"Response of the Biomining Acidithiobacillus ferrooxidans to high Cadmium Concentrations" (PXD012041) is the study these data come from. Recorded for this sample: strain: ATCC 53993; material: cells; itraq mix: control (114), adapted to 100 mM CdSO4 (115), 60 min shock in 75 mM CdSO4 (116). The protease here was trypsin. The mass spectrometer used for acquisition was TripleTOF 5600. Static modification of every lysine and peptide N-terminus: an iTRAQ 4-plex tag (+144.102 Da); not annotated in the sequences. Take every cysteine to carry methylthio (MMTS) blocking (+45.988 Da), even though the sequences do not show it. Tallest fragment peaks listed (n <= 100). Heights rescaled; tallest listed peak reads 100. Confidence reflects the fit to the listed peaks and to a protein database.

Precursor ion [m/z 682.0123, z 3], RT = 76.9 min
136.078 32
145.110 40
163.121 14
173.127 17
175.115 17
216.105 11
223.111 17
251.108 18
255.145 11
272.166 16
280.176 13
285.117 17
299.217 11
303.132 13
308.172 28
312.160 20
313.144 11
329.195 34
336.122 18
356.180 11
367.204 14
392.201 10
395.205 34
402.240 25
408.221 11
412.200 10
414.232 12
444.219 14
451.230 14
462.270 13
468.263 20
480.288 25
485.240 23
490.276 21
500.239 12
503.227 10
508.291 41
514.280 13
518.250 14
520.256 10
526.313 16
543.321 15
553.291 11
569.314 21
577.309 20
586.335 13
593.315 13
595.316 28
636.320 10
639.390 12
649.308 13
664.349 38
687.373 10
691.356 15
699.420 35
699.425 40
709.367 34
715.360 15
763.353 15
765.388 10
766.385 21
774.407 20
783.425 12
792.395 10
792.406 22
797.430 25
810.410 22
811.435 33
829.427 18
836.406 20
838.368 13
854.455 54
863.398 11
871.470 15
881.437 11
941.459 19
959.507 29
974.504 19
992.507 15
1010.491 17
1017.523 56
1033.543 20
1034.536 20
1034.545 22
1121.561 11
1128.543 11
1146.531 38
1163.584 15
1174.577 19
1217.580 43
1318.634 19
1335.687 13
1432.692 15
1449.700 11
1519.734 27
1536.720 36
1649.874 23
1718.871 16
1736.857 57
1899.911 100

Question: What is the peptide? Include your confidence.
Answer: YSISNTAEYGDLTRGPR, confident

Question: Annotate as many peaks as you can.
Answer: y2 (272.166), y3 (329.195), y5 (586.335), y6 (699.425), y8 (871.470), y9 (1034.536), y10 (1163.584), y12 (1335.687), y13 (1449.700), y14 (1536.720), y16 (1736.857), b1 (308.172), b2 (395.205), b3 (508.291), b4 (595.316), b5 (709.367), b6 (810.410), b7 (881.437), b8 (1010.491), y2-NH3 (255.145), y4-NH3 (468.263), y5-NH3 (569.314), y7-NH3 (797.430), y8-NH3 (854.455), y9-NH3 (1017.523), y11-NH3 (1217.580), y12-NH3 (1318.634), y13-NH3 (1432.692), y14-NH3 (1519.734), y16-H2O (1718.871), b3-H2O (490.276), b4-H2O (577.309), b5-H2O (691.356), b6-H2O (792.406), a1 (280.176), a2 (367.204), a3 (480.288), SNT-H2O internal (285.117), SNT internal (303.132), immonium Y (136.078), intact tag (145.110)

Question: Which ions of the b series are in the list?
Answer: b1, b2, b3, b4, b5, b6, b7 and b8.